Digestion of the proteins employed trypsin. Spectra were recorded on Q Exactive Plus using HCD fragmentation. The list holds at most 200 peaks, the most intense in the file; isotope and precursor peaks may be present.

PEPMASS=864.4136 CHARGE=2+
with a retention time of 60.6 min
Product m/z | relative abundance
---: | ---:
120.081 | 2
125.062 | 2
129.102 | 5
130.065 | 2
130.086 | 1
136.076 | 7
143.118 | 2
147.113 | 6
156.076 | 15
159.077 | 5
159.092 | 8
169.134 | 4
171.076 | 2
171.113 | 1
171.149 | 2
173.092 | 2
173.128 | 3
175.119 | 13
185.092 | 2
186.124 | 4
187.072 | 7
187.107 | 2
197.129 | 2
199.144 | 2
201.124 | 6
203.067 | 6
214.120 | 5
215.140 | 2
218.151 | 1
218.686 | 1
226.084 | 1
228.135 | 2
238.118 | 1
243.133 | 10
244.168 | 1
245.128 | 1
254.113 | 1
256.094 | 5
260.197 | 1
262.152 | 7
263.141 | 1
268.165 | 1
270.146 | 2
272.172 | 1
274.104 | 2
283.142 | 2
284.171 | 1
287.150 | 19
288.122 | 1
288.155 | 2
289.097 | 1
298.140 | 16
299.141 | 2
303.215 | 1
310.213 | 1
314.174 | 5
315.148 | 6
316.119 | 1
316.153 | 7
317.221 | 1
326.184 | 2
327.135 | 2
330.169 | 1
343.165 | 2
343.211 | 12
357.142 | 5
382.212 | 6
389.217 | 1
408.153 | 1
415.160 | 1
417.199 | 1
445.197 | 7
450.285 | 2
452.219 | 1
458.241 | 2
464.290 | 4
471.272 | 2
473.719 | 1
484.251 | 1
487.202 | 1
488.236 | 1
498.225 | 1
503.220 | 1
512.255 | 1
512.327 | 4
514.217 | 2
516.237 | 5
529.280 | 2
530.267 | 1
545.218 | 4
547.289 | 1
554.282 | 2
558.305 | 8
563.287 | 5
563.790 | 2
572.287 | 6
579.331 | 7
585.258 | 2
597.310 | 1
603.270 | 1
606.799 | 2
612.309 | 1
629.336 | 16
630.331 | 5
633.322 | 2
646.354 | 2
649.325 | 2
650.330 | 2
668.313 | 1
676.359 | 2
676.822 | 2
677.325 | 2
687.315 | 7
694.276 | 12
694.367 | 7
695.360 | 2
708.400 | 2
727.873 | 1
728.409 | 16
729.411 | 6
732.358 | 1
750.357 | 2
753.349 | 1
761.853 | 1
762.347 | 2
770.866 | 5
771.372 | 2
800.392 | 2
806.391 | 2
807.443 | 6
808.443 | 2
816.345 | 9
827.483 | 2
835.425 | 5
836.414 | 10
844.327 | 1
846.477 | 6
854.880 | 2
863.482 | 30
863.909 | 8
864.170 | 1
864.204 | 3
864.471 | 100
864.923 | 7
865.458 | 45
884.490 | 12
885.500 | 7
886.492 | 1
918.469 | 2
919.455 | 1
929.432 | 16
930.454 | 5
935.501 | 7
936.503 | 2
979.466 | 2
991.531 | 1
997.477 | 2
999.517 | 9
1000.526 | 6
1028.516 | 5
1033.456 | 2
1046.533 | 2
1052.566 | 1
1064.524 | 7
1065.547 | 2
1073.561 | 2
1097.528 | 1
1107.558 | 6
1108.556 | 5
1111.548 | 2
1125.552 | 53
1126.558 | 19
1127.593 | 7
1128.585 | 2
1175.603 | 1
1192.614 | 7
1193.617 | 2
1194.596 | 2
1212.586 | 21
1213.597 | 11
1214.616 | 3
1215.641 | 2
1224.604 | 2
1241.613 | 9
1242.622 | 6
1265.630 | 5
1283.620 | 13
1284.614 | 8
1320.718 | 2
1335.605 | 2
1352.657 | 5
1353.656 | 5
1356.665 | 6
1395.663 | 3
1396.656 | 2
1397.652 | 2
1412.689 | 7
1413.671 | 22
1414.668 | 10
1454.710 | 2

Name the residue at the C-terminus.
Residue: lysine (K).

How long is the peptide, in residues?
The peptide is 16 residues long.

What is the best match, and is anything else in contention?
DSLEASPVLEDNSSHK (good)

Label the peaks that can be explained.
1125.552,y10+
1212.586,y11+
1126.558,y10+ 13C
298.140,b3-H2O+
929.432,y8+
1283.620,y12+
1213.597,y11+ 13C
816.345,y7+
1284.614,y12+ 13C
316.153,b3+
445.197,b4+
687.315,y6+
1412.689,y13+
572.287,y5+
147.113,y1+
203.067,b2+
1107.558,y10-H2O+
563.287,y10++
1108.556,y10-H2O+ 13C
314.174,internal LEA
516.237,b5+
129.102,y1-H2O+
1265.630,y12-H2O+
1028.516,y9+
1395.663,y13-NH3+
1396.656,y13-NH3+ 13C
1194.596,y11-H2O+
585.258,b6-H2O+
554.282,y5-H2O+
563.790,y10++ 13C
299.141,b3-H2O+ 13C
458.241,y4+
1397.652,y13-NH3+ 13C2
606.799,y11++
633.322,y12-H2O++
130.086,y1-NH3+
330.169,internal SLE
417.199,a4+
498.225,b5-H2O+
603.270,b6+
488.236,a5+
288.122,internal EAS
284.171,y2+
310.213,internal PVL